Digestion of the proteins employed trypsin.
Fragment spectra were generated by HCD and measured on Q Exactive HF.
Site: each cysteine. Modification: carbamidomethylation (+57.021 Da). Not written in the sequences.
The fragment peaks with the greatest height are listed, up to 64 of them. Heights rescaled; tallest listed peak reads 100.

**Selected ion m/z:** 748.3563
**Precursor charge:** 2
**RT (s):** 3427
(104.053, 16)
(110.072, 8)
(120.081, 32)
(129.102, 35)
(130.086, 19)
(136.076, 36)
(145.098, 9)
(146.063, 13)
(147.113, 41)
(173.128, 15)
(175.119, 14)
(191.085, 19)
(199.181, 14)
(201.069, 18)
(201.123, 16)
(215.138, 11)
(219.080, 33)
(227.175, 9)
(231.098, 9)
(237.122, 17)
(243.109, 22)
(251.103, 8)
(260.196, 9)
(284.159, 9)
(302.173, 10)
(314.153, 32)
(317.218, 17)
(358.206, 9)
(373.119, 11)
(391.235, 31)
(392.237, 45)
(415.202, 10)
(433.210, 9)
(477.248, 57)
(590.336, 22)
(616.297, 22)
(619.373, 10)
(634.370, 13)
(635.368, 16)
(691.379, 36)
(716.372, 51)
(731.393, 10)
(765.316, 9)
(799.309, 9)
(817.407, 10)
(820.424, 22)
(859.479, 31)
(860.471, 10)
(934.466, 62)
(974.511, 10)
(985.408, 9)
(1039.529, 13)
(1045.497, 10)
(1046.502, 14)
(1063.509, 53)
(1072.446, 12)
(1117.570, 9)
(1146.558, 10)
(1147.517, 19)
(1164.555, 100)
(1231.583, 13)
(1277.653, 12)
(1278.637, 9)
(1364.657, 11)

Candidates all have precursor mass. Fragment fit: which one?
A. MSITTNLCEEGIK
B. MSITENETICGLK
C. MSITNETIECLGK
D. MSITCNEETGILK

Choice B (MSITENETICGLK).

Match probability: 99%
Peak identities: imm(M) = 104.053 | y1-H2O = 129.102 | y1-NH3 = 130.086 | y1 = 147.113 | int(SI-CO) = 173.128 | a2 = 191.085 | b2-H2O = 201.069 | int(SI) = 201.123 | int(IT) = 215.138 | b2 = 219.080 | int(TE) = 231.098 | y2 = 260.196 | int(SIT-H2O) = 284.159 | int(SIT) = 302.173 | b3-H2O = 314.153 | y3 = 317.218 | b4-H2O = 415.202 | b4 = 433.210 | y4 = 477.248 | y5 = 590.336 | y6 = 691.379 | y7 = 820.424 | y8 = 934.466 | y9-H2O = 1045.497 | y9 = 1063.509 | y10 = 1164.555